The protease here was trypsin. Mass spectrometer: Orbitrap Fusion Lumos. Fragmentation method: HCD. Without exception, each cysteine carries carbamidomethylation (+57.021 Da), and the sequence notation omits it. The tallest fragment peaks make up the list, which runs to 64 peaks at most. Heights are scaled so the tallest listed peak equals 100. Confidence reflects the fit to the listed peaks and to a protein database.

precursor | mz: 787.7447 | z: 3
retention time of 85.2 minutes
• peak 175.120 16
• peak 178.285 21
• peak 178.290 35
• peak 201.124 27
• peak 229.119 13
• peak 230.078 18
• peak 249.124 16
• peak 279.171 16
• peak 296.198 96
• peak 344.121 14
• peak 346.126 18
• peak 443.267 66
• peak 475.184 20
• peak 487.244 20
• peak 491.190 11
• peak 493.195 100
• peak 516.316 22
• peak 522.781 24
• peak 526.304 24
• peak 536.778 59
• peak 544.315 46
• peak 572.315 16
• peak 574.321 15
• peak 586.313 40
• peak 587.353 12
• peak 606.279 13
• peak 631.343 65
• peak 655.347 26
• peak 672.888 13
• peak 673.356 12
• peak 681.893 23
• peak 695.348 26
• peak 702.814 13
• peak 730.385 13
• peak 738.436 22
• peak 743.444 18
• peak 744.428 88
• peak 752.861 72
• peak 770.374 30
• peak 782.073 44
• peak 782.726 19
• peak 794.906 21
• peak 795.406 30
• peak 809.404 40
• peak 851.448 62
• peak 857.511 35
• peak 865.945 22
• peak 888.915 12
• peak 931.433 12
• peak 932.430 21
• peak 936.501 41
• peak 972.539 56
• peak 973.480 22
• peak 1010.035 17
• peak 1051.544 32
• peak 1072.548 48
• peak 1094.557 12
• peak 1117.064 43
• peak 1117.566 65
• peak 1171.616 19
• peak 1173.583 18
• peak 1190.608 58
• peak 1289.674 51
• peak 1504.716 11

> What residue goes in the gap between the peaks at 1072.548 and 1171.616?
A gap of 99.068 fits valine (V), residue mass 99.068.

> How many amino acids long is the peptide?
19 amino acid residues.

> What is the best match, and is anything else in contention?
{"KMVEREEAVVW(+31.99)DILDEVIR": "90%"}

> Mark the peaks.
175.12 y1, 516.32 y4, 631.34 y5, 744.43 y6, 857.51 y7, 972.54 y8, 1190.61 y9, 1289.67 y10, 1051.54 y17^2, 1117.06 y18^2, 973.48 b8, 487.24 b8^2, 1072.55 b9, 536.78 b9^2, 1171.62 b10, 586.31 b10^2, 695.35 b11^2, 1504.72 b12, 752.86 b12^2, 809.40 b13^2, 865.95 b14^2, 1173.58 y9-17, 782.07 precursor-17^3, 201.12 int. VE-28, 229.12 int. VE, 1117.57 y18^2 isotope

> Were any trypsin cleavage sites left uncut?
2, located after K1 and R5.

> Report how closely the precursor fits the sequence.
Compared with the calculated m/z (787.7421), the error amounts to +3.2 ppm.

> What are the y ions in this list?
y1, y4, y5, y6, y7, y8, y9, y10, y17 and y18.

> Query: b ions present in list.
b8, b9, b10, b11, b12, b13 and b14.